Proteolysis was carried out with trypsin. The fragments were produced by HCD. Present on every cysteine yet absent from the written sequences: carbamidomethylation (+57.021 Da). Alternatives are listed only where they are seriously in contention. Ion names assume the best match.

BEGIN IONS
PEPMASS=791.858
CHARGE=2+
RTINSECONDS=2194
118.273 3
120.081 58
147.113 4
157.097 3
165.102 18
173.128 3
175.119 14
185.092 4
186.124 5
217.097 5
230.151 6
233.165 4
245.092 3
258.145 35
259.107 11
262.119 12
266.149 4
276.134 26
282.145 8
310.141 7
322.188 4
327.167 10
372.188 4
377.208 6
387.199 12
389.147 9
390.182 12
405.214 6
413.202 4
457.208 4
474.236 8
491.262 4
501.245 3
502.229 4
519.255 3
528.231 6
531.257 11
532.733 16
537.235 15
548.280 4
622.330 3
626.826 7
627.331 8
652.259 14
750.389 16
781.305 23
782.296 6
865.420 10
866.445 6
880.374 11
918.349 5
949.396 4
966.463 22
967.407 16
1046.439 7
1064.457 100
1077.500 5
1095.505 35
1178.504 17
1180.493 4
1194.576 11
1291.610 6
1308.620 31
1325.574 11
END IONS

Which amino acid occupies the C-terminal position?
Lysine, symbol K.

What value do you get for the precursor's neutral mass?
Using (m/z − 1.00728) × 2, the mass is 1581.701 Da.

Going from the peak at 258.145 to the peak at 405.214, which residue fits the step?
The gap equals 147.069 and corresponds to phenylalanine (F), which has a residue mass of 147.068.

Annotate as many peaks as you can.
y1 = 147.113, y3 = 377.208, y4 = 537.235, y5 = 652.259, y6 = 781.305, y7 = 880.374, y8 = 967.407, y9 = 1064.457, y9++ = 532.733, y10 = 1178.504, y11 = 1325.574, b3 = 258.145, b4 = 405.214, b5 = 519.255, y8-H2O = 949.396, y9-H2O = 1046.439, b4-H2O = 387.199, b5-H2O = 501.245, b5-NH3 = 502.229, a3 = 230.151, a5 = 491.262, internal-PS-CO = 157.097, internal-PS = 185.092, internal-FN = 262.119, internal-PSVE = 413.202, internal-PSVED = 528.231, immonium F = 120.081

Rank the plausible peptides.
SGIFNPSVEDCTEK - 99%